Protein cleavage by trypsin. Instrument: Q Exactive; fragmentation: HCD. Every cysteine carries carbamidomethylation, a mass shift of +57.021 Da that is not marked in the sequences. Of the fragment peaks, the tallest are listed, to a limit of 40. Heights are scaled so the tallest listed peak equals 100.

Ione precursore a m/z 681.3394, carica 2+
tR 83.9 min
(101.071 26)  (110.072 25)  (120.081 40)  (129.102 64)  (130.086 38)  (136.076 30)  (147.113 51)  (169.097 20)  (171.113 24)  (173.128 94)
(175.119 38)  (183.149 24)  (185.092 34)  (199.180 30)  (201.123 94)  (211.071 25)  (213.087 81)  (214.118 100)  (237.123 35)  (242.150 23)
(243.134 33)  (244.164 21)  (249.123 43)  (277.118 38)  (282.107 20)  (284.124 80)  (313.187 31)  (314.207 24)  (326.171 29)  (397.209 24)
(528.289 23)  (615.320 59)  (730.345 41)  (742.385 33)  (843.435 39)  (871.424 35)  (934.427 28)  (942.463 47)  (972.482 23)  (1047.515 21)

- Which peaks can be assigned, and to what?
  175.119  y1 +R
528.289  y4 +PQQ
615.320  y5 +S
730.345  y6 +D
843.435  y7 +L
972.482  y8 +E
277.118  b2 +EF
249.123  a2
101.071  Imm-Q
120.081  Imm-F

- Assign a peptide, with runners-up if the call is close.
  EFLELDSPQQR
Confidence: 99%